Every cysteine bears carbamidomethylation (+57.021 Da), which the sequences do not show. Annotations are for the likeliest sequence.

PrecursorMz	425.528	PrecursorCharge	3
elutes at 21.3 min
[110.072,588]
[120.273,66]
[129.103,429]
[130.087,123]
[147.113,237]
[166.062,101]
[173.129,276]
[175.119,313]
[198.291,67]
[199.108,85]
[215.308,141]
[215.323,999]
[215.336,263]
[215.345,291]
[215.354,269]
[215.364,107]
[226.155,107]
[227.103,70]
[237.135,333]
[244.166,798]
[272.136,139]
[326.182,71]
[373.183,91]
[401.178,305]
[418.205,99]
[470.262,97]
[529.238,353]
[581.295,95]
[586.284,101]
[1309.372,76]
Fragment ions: 244.166 y2 | 129.103 y1-H2O | 529.238 b4 | 401.178 b3 | 147.113 y1 | 272.136 b2 | 130.087 y1-NH3 | 226.155 y2-H2O | 470.262 y4 | 581.295 y5-H2O | 373.183 a3
Candidate: RDEQM(ox)EPEPK (prob. 0.99)
Modifications: oxidation on M5; Theoretical neutral mass: 1273.5609 Da; Bond coverage: 6 of 9; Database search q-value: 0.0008; From protein: Pentatricopeptide repeat-containing protein 1, mitochondrial (PTCD1, O75127); Location: 118-127; Species: Homo sapiens; Neutral mass: 1273.562 Da; Order not fixed by the main ion series: R1-D2, M5-E6, P7-E8

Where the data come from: The sample: material: SDS-PAGE gel band of immunoprecipitate; treatment: immunoprecipitation with monoclonal antibody; extract: antibody pull-down, in-gel digest. The protease used was trypsin. Which fragmentation method? HCD.